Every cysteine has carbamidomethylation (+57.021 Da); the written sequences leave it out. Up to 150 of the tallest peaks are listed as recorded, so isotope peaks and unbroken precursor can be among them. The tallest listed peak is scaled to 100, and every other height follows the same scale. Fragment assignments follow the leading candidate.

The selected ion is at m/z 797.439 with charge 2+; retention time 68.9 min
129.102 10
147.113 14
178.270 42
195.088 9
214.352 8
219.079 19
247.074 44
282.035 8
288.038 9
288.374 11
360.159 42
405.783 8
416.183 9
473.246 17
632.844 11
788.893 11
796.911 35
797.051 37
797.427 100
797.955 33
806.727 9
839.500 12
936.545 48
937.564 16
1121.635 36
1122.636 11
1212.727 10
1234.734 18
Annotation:
129.102  y1-H2O
147.113  y1
219.079  a2
247.074  b2
360.159  b3
473.246  b4
839.500  y7
936.545  y8
1121.635  y10
1122.636  y10 M+1
1234.734  y11
Call: DMLLANPHELSLLK, probability 0.90
Chemical formula: C71H120N18O21S | Intensity explained: 43% | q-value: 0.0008 | Protein's organism: Mus musculus | Precursor neutral mass: 1592.863 Da | Residues the ladder does not order: D1-M2, A5-N6, H8-L13

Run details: Sample origin: Mus musculus. Sample conditions: material: liver; time: adult; extract: 80S ribosome (monosome) proteins. Protease: trypsin. Spectra were acquired by HCD fragmentation; the instrument was Orbitrap Fusion Lumos.